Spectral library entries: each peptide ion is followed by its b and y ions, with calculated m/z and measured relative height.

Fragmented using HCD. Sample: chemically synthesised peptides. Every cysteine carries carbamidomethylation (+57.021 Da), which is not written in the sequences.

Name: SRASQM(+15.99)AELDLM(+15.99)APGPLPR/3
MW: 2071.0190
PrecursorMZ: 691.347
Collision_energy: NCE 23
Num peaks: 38
175.119 2 y1
272.172 16 y2
318.695 36 y6^2
339.155 2 b6^2
354.214 8 y7^2
374.674 3 b7^2
427.731 6 y8^2
439.195 12 b8^2
482.309 5 y4
484.273 6 y9^2
495.737 5 b9^2
530.268 2 b5
539.330 7 y5
541.787 2 y10^2
553.251 24 b10^2
598.329 3 y11^2
609.793 17 b11^2
636.383 100 y6
677.304 5 b6
683.310 34 b12^2
707.420 30 y7
718.829 27 b13^2
748.341 5 b7
767.355 2 b14^2
795.866 2 b15^2
844.393 2 b16^2
854.455 25 y8
877.383 11 b8
879.432 2 y16^2
900.935 6 b17^2
967.539 5 y9
990.467 6 b9
1082.566 9 y10
1105.494 16 b10
1195.650 3 y11
1218.578 7 b11
1365.614 5 b12
1436.651 11 b13

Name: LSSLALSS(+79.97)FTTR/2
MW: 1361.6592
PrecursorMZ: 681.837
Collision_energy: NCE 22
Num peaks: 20
175.119 17 y1
201.123 29 b2
276.167 14 y2
288.155 20 b3
377.214 27 y3
401.239 20 b4
472.277 46 b5
481.721 15 y8^2
524.283 18 y4
538.263 18 y9^2
581.779 55 y10^2
585.361 27 b6
625.295 37 y11^2
778.313 95 y6
891.397 74 y7
962.434 100 y8
986.459 7 b9
1075.518 25 y9
1162.550 26 y10
1249.582 8 y11

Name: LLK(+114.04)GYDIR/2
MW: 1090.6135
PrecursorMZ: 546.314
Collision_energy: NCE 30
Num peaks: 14
175.119 13 y1
227.175 14 b2
288.203 100 y2
403.230 6 y3
433.230 37 y6^2
469.313 38 b3
489.772 28 y7^2
526.335 1 b4
566.293 7 y4
623.315 98 y5
689.398 2 b5
804.425 8 b6
865.453 82 y6
978.537 11 y7

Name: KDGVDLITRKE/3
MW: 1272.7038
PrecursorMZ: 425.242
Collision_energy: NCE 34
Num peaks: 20
148.060 29 y1
244.129 8 b2
267.156 5 y4^2
276.155 6 y2
301.151 1 b3
323.698 9 y5^2
380.240 9 y6^2
400.219 6 b4
432.257 7 y3
437.753 5 y7^2
487.287 2 y8^2
515.246 28 b5
515.798 6 y9^2
533.304 100 y4
563.833 2 b10^2
573.312 11 y10^2
628.330 17 b6
646.388 37 y5
759.472 8 y6
874.499 11 y7

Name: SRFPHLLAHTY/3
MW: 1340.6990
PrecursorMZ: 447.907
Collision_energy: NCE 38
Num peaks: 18
182.081 34 y1
196.108 1 b3^2
244.140 32 b2
283.129 18 y2
313.164 100 b5^2
369.706 56 b6^2
391.209 49 b3
420.188 8 y3
426.248 27 b7^2
461.767 15 b8^2
488.262 19 b4
491.225 3 y4
604.309 2 y5
625.320 32 b5
717.393 1 y6
738.405 5 b6
851.489 6 b7
922.526 12 b8

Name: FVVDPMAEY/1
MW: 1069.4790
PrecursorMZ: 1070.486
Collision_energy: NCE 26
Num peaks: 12
247.144 11 b2
346.213 2 b3
382.161 4 y3
461.239 14 b4
513.201 2 y4
558.292 7 b5
610.254 100 y5
689.333 15 b6
725.281 20 y6
760.370 33 b7
824.349 4 y7
889.412 31 b8